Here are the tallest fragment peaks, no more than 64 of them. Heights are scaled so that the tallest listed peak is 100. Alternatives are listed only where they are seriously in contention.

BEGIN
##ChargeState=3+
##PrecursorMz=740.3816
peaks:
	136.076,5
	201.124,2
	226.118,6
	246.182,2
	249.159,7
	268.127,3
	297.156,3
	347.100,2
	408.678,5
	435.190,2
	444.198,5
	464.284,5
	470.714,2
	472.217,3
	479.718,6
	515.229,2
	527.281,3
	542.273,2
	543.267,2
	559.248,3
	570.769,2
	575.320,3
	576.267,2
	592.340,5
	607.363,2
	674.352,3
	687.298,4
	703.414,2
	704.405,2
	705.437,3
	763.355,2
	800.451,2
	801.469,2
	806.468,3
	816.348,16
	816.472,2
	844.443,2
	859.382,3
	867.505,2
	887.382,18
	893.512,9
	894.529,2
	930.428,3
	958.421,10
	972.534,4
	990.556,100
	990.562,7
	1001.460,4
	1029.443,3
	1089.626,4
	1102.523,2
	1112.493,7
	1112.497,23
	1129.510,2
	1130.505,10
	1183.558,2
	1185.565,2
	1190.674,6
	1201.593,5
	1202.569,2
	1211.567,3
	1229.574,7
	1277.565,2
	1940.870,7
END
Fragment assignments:
b11-H2O: 1112.497
b8: 887.382
b7: 816.348
b9: 958.421
b11: 1130.505
y8: 893.512
b12: 1229.574
y9: 990.562
y11: 1190.674
b9++: 479.718
y4: 464.284
b7++: 408.678
b8++: 444.198
y5: 592.340
b6: 687.298
y10: 1089.626
y9-H2O: 972.534
a10: 1001.460
y7: 806.468
y5-NH3: 575.320
b10: 1029.443
b5: 559.248
b4: 472.217
b12-H2O: 1211.567
internal-PSTIQ: 527.281
a9: 930.428
internal-PSTIQF: 674.352
y6: 705.437
internal-TV: 201.124
b10++: 515.229
b8-H2O++: 435.190
b9-H2O++: 470.714
Top candidate: AREDSQEAAATVPSTIQFGLK
Match confidence: high
Precursor error: -0.0 ppm
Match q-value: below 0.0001

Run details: The specimen is from Sus scrofa domesticus. Sample details: material: spermatozoa. For digestion, trypsin was used. The mass spectrometer was TripleTOF 5600.